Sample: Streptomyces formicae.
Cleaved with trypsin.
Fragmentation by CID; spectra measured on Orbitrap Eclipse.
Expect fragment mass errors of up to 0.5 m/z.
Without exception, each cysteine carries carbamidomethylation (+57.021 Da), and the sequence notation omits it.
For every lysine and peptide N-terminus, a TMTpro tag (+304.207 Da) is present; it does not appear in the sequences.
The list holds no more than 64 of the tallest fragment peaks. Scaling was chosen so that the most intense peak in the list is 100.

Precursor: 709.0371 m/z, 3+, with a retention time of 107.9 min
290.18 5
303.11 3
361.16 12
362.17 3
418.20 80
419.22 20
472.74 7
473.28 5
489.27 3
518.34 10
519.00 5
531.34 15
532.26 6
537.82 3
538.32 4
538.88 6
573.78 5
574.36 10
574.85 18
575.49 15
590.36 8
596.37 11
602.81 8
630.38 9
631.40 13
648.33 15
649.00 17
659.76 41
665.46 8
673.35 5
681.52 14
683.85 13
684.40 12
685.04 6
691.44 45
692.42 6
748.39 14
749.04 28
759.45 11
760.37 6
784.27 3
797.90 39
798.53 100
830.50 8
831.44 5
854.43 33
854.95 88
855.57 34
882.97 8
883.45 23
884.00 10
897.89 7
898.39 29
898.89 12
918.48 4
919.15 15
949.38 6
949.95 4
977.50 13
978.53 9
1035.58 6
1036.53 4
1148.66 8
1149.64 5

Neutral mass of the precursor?
2124.089 Da, the result of (m/z minus 1.00728) times 3.

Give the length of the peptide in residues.
The peptide has 16 residues.

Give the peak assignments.
290.18  y2
361.16  y3
418.20  y4
531.34  y5
630.38  y6
759.45  y7
830.50  y8
977.50  y9
489.27  y9++
691.44  b3
1035.58  b6
518.34  b6++
1148.66  b7
574.85  b7++
648.33  b8++
683.85  b9++
748.39  b10++
797.90  b11++
854.43  b12++
883.45  b13++
918.48  b14++
673.35  b3-H2O
362.17  y3 13C
419.22  y4 13C
532.26  y5 13C
692.42  b3 13C
760.37  y7 13C
831.44  y8 13C
978.53  y9 13C
1036.53  b6 13C
1149.64  b7 13C

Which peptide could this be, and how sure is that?
- EEQLCAIFAEVLGADR | confident, 99%

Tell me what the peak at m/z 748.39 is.
m/z 748.39 corresponds to b10++, i.e. the first 10 residues (EEQLCAIFAE), charge 2+.

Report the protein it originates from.
Siderophore biosynthesis non-ribosomal peptide synthetase modules (KY5_3423, A0A291Q9R1), residues 2073 to 2088.